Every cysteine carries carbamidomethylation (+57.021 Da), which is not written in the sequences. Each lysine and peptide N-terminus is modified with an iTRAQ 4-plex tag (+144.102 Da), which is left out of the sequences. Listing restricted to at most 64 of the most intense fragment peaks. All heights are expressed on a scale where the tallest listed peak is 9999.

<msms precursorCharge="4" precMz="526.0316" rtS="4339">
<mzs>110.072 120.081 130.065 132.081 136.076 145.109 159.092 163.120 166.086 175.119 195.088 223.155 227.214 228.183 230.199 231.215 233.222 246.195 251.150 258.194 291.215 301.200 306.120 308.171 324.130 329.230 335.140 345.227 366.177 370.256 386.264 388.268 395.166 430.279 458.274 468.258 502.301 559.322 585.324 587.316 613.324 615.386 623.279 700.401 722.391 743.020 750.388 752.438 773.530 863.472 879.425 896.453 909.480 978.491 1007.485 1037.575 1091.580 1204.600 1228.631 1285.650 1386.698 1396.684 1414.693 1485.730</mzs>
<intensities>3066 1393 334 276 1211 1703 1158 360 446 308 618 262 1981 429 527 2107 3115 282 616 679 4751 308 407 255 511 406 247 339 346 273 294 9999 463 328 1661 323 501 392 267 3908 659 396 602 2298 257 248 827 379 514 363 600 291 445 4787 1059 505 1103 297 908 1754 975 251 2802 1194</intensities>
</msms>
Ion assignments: 291.215 is y1, 388.268 is y2, 258.194 is b1, 329.230 is b2, 458.274 is b3, 587.316 is b4, 700.401 is b5, 978.491 is b7, 1091.580 is b8, 1228.631 is b9, 1285.650 is b10, 1414.693 is b11, 1485.730 is b12, 370.256 is y2-H2O, 1396.684 is b11-H2O, 230.199 is a1, 430.279 is a3, 559.322 is a4, 1386.698 is a11, 195.088 is HG internal, 223.155 is LH-CO internal, 251.150 is LH internal, 306.120 is HGE-H2O internal, 308.171 is LHG internal, 324.130 is HGE internal, 366.177 is DLH internal, 395.166 is HGEA internal, 110.072 is Imm-H, 136.076 is Imm-Y, 145.109 is tag ion
Peptide: IAEELYDLHGEAIDPK
Confidence: very strong, 99%
Could also be: none
Mods: only the fixed ones | Theoretical neutral mass: 2100.0983 Da | Bonds covered: 13 of 15 | Order not shown by the fragments: Y6-D7, I13-D14

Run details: Sample species: Neisseria gonorrhoeae. Conditions of this sample: material: cells; medium: GC agar; time: 20 h growth; extract: whole-cell lysate, tryptic peptides; itraq channels: reference strain ATCC 49226 (114) and three cephalosporin-resistant clinical isolates (115, 116, 117). Cleaved with trypsin. These spectra were measured on Q Exactive.